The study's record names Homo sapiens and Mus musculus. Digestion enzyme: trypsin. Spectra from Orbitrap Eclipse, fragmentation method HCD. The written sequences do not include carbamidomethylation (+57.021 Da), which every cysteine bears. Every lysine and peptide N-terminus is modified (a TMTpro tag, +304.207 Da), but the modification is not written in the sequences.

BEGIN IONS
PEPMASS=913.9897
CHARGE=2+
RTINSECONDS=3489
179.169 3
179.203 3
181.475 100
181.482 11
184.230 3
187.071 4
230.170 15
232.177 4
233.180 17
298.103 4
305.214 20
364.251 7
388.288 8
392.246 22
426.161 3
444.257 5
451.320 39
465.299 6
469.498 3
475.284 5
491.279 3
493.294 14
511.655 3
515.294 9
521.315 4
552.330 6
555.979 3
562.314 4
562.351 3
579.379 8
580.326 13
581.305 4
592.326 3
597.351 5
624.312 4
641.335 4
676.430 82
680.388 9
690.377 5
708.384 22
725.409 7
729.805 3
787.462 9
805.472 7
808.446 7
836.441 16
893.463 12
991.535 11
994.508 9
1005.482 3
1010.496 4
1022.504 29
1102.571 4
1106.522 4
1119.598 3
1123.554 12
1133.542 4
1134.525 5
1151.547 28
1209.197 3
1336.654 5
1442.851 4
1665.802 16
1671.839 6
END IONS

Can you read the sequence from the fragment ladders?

The 2+ precursor ion, m/z 913.9897, has neutral mass 1825.965 Da.

Beginning at water plus a proton (19.018), read the y ions from the C-terminus:
y1 451.320: +432.302 = K(+304.21)
y2 579.379: +128.059 = Q
y3 676.430: +97.051 = P
y4 805.472: +129.042 = E
y ion 991.535: +186.063 = tentatively W, or A + D, or E + G, order unknown
y ion 1119.598: +128.063 = Q
Step from the last y ion to MH+: 707.37 = an unresolved gap

In the b series, reading runs from the N-terminus and begins at a proton (1.007):
b1 392.246: +391.239 = S with the terminal +304.21
b2 493.294: +101.048 = T
b3 580.326: +87.032 = S
b4 708.384: +128.058 = Q
b5 836.441: +128.057 = Q
b6 893.463: +57.022 = G
b7 1022.504: +129.041 = E
b8 1151.547: +129.043 = E
Subtracting water and the last b ion from MH+: 657.41 = an unresolved gap

STSQQGEEPQK is the matched peptide, and its calculated mass is 1825.967 Da.

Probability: 99%
Peak identities:
- 451.320: y1
- 579.379: y2
- 676.430: y3
- 805.472: y4
- 991.535: y6
- 1119.598: y7
- 392.246: b1
- 493.294: b2
- 580.326: b3
- 708.384: b4
- 836.441: b5
- 893.463: b6
- 1022.504: b7
- 1151.547: b8
- 562.351: y2-NH3
- 787.462: y4-H2O
- 1102.571: y7-NH3
- 475.284: b2-H2O
- 562.314: b3-H2O
- 690.377: b4-H2O
- 1005.482: b7-NH3
- 1133.542: b8-H2O
- 1134.525: b8-NH3
- 364.251: a1
- 465.299: a2
- 552.330: a3
- 680.388: a4
- 808.446: a5
- 994.508: a7
- 1123.554: a8
- 187.071: int. GE
- 305.214: tag ion